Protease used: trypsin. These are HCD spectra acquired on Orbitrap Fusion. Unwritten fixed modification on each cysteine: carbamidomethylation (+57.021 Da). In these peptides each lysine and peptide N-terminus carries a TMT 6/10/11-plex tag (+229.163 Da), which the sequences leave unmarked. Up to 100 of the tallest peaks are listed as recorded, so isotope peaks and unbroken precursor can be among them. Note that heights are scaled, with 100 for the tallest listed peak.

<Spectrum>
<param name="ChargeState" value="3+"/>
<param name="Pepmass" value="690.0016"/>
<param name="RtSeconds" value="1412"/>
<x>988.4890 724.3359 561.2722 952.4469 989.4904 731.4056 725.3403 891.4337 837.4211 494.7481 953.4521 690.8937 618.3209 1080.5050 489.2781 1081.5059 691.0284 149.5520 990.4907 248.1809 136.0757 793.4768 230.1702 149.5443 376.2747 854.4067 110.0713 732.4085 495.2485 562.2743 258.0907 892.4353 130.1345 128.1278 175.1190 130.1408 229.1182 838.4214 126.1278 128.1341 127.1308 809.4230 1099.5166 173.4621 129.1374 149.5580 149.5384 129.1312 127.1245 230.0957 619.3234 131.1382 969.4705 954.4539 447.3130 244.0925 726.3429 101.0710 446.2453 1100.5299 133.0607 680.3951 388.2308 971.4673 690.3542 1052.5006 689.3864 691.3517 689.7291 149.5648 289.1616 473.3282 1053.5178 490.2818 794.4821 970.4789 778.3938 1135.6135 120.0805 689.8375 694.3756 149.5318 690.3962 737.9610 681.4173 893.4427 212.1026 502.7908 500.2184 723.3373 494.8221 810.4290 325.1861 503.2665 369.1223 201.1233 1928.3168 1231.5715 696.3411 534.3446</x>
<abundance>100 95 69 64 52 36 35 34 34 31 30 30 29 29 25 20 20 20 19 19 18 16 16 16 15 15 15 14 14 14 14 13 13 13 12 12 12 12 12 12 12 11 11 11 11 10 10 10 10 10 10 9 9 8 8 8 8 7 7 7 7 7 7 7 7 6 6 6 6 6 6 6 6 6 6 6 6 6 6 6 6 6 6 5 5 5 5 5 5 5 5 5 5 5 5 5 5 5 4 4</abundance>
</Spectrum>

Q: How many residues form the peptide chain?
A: Length: 15 residues.

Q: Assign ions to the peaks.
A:
mz,ion
101.0710,imm Q
126.1278,reporter ion
127.1245,reporter ion
127.1308,reporter ion
128.1278,reporter ion
128.1341,reporter ion
129.1312,reporter ion
129.1374,reporter ion
130.1345,reporter ion
130.1408,reporter ion
131.1382,reporter ion
136.0757,imm Y
175.1190,y1
201.1233,internal TV
229.1182,internal LD
230.0957,internal PC-CO
230.1702,tag ion
244.0925,internal DQ
258.0907,internal PC
289.1616,y2
388.2308,y3
446.2453,b2
489.2781,y4
490.2818,y4 isotope
494.7481,y8++
495.2485,y8++ isotope
500.2184,internal PCLE
561.2722,b3
562.2743,b3 isotope
618.3209,y5
619.3234,y5 isotope
696.3411,a4
724.3359,b4
725.3403,b4 isotope
726.3429,b4 2nd isotope
731.4056,y6
732.4085,y6 isotope
809.4230,a5
810.4290,a5 isotope
837.4211,b5
838.4214,b5 isotope
891.4337,y7
892.4353,y7 isotope
893.4427,y7 2nd isotope
952.4469,b6
953.4521,b6 isotope
954.4539,b6 2nd isotope
971.4673,y8-NH3
988.4890,y8
989.4904,y8 isotope
990.4907,y8 2nd isotope
1080.5050,b7
1081.5059,b7 isotope
1099.5166,y9-NH3
1231.5715,y10

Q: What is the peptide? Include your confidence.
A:
  TDDYLDQPCLETVNR - very high, 99%